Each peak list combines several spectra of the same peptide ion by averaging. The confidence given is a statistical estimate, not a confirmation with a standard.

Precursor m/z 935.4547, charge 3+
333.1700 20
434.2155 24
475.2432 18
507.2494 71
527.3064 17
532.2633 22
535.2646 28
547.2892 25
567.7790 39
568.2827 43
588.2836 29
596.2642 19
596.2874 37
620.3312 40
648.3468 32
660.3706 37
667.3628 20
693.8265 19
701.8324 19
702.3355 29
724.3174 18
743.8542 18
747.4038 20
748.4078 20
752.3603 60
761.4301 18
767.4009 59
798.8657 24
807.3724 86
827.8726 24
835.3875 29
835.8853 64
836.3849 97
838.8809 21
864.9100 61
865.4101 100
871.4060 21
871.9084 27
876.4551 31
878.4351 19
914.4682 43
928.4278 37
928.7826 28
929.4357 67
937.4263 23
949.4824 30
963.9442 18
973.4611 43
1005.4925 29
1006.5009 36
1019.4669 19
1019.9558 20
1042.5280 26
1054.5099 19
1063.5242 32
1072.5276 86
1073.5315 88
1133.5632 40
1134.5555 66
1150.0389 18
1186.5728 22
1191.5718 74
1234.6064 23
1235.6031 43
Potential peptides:
#1 HVGPGVLSMANAGPNTN[Deamidated]GSQFFIC[Carbamidomethyl]TVK [very likely, 90%]
#2 HVGPGVLSMANAGPN[Deamidated]TNGSQFFIC[Carbamidomethyl]TVK [long shot, 10%]
Chemical formula: C122H190N34O38S2
Cleavages seen: 16 of 26
Residues the ladder does not order: H1-V6, P14-N15, G18-S19, C24-K27
Assigned peaks (best match): b10++ (475.2432), y4 (507.2494), b11++ (532.2633), b6 (547.2892), b12++ (567.7790), b12++ isotope (568.2827), b13++ (596.2874), y5 (620.3312), b7 (660.3706), b15++ (701.8324), b15++ isotope (702.3355), b16-NH3++ (743.8542), b8 (747.4038), b16++ (752.3603), y6 (767.4009), y14-NH3++ (798.8657), y14++ (807.3724), y15++ (835.8853), y15++ isotope (836.3849), y16++ (871.4060), y16++ isotope (871.9084), b9 (878.4351), y7 (914.4682), y17++ (928.4278), precursor-H2O+++ (929.4357), b20-NH3++ (937.4263), b10 (949.4824), y18++ (963.9442), b21++ (1019.4669), b21++ isotope (1019.9558), y8 (1042.5280), b11 (1063.5242), b12 (1134.5555), y10 (1186.5728), b13 (1191.5718)

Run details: Taxonomy: Zea mays. Fragmentation used: CID.